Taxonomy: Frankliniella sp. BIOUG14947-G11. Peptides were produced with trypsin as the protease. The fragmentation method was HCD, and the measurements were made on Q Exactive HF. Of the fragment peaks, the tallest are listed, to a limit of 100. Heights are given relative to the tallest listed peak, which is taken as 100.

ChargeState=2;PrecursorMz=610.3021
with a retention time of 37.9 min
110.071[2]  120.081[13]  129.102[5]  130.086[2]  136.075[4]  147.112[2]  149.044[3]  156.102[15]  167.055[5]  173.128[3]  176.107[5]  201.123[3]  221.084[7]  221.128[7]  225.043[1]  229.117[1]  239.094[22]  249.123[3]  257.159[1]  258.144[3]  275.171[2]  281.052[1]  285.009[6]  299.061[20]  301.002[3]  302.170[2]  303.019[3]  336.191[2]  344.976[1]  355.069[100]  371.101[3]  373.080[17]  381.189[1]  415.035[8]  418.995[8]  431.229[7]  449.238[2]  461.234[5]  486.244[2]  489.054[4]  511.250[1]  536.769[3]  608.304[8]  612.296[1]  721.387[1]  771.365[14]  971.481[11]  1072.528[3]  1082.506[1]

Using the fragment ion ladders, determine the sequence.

Precursor m/z 610.3021, charge 2+, neutral mass 1218.590 Da.

From the C-terminus, the y series, with water plus one proton (19.018) as its origin:
y1 147.112: +128.094 = K
y2 275.171: +128.059 = Q
y? 461.234: +186.063 = a gap that fits W, or A + D, or E + G (order open)
y? 608.304: +147.070 = F
y? 771.365: +163.061 = Y
y? 971.481: +200.116 = a gap that fits L/I + S, or T + V (order open)
y? 1072.528: +101.047 = T
Subtract the last y ion from the whole peptide (MH+): 147.07 = F

We read the b series from the N-terminus, starting from a proton (1.007):
b2 249.123: +248.116 = a gap that fits F + T (order open)
b? 449.238: +200.115 = a gap that fits L/I + S, or T + V (order open)
b? 612.296: +163.058 = Y

Together the steps give FT{200.115}YF{186.063}QK, with each open stretch written as its mass.

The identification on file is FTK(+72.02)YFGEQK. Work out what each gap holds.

K(+72.02) accounts for the 200.115 gap (calc. 200.116).
GE accounts for the 186.063 gap (calc. 186.064).
Whole peptide: calculated 1218.592 Da, measured 1218.590.

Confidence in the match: 0.90
Marked peaks: 147.112 y1, 275.171 y2, 461.234 y4, 608.304 y5, 771.365 y6, 971.481 y7, 486.244 y7++, 1072.528 y8, 536.769 y8++, 249.123 b2, 449.238 b3, 612.296 b4, 129.102 y1-H2O, 130.086 y1-NH3, 257.159 y2-H2O, 258.144 y2-NH3, 431.229 b3-H2O, 221.128 a2, 511.250 internal K(+72.02)YF, 120.081 imm. F, 136.075 imm. Y